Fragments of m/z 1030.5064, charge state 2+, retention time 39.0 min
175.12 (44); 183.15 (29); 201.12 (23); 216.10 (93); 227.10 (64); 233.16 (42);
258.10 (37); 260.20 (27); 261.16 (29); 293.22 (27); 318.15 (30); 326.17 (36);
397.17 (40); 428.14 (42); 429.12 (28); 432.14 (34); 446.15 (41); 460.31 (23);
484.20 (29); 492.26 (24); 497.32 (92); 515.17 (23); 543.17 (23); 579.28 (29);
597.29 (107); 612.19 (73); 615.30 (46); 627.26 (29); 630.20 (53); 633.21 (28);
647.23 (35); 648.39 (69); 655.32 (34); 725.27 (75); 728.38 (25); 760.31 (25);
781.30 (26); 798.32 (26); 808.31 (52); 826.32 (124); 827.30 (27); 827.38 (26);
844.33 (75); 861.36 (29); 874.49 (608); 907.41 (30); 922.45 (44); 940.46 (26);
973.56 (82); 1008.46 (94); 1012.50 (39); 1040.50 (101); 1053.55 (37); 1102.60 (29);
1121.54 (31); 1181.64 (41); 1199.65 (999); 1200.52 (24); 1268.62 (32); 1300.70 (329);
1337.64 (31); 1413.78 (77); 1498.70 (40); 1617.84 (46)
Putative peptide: NTDDNSLTPEVPESTSILK (0.99)
Modified residues: none
Molecular formula: C86H142N22O36
Monoisotopic mass: 2058.9957 Da
Share of listed intensity explained: 63%
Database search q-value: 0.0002
Observed mass: 2058.998 Da
Order not fixed by the main ion series: N1-T2, N5-S6, P12-E13, S14-T15, S16-I17, L18-K19
Peak identities: 201.12: int SL | 216.10: b2 | 227.10: int PE | 260.20: y2 | 326.17: int PEV | 428.14: b4-H2O | 429.12: b4-NH3 | 432.14: int DDNS | 446.15: b4 | 460.31: y4 | 543.17: b5-NH3 | 615.30: int PESTSI | 630.20: b6-NH3 | 647.23: b6 | 648.39: y6 | 760.31: b7 | 844.33: b8-NH3 | 861.36: b8 | 874.49: y8 | 973.56: y9 | 1102.60: y10 | 1181.64: y11-H2O | 1199.65: y11 | 1300.70: y12 | 1413.78: y13

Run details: The study examines the role of acylamino acid-releasing enzymes (AARE), proteases acting on oxidized proteins, in plant ageing in the moss Physcomitrella and in Arabidopsis. Proteomics here covers immunoprecipitations of Citrine-tagged PpAARE isoforms from Physcomitrella protonema to identify the tagged protein and its interaction partners, including other AARE isoforms. The sample: organism: Physcomitrella patens. Proteins were cut into peptides with trypsin. MS used: Q Exactive.